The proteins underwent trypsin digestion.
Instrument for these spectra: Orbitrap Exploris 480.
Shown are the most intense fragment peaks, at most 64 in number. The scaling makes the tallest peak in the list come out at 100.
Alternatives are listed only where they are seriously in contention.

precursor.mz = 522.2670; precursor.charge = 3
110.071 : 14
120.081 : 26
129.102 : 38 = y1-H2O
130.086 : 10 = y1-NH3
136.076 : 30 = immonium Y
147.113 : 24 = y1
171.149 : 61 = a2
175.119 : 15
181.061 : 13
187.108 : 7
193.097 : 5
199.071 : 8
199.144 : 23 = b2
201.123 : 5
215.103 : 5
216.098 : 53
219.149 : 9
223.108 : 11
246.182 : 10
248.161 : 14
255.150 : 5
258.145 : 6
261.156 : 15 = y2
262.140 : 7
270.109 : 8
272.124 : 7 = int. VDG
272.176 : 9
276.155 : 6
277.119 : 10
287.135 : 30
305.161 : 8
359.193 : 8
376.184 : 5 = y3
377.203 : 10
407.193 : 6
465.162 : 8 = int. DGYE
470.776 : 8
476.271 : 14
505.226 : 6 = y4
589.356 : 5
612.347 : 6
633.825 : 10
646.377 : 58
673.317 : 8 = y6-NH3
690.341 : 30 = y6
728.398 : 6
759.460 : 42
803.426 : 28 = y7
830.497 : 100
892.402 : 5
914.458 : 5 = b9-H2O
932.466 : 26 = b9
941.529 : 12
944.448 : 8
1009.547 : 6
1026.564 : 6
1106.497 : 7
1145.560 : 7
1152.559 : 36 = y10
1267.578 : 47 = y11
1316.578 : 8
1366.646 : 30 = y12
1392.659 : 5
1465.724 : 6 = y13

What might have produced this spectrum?
VVVDGYELGKEDNK (prob. 0.99)

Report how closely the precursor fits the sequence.
The error is +0.7 ppm, given a calculated m/z of 522.2666.

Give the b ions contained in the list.
b2 and b9.

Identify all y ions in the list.
y1, y2, y3, y4, y6, y7, y10, y11, y12 and y13.